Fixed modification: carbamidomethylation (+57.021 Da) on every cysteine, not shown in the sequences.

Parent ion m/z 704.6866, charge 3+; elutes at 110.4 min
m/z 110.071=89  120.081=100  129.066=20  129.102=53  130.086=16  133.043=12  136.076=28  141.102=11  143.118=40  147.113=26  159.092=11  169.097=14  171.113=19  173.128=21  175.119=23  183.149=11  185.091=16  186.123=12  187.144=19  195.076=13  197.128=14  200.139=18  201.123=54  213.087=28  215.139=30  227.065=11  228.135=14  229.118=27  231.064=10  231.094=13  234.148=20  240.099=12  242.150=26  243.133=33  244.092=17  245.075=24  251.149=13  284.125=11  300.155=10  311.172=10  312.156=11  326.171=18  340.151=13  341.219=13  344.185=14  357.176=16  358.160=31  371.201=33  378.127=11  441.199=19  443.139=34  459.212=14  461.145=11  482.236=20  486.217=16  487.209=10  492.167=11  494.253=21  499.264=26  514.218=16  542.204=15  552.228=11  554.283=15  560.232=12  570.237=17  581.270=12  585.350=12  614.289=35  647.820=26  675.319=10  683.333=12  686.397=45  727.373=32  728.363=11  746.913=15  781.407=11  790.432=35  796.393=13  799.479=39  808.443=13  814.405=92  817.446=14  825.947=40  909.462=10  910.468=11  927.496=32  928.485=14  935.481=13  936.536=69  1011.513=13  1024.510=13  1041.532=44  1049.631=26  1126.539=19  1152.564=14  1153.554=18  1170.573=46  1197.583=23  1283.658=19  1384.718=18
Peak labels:
147.113 y1 +K
234.148 y2 +S
371.201 y3 +H
499.264 y4 +Q
614.289 y5 +D
727.373 y6 +L
814.405 y7 +S
927.496 y8 +L
1041.532 y9 +N
1170.573 y10 +E
1283.658 y11 +L
1384.718 y12 +T
129.066 b2 +AG
242.150 b3 +I
486.217 b5 +ED
129.102 y1-18
130.086 y1-17
482.236 y4-17
796.393 y7-18
910.468 y8-17
1024.510 y9-17
1152.564 y10-18
1153.554 y10-17
300.155 internal GIE
340.151 internal IED-18
357.176 internal LEN
358.160 internal IED
110.071 imm(H)
Suggested sequence: AGIEDIETLENLSLDQHSK
Chance of being right: 99%
Mods: none
Formula: C89H146N24O35
Backbone bonds with an ion: 15 of 18
Taxon: Mus musculus
Residues the ladder does not order: A1-G2, E4-D5, I6-E7
Likely co-fragmented peptide: ETDDVNFDDIASSENLLHLTANRPK (4+, m/z 704.34): y5 585.350, y6 686.397, y7 799.479, y8 936.536

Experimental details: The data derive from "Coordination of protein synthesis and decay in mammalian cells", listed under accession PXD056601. Source species: Mus musculus. Proteolysis was carried out with trypsin. MS/MS on Orbitrap Exploris 480, fragmentation by HCD.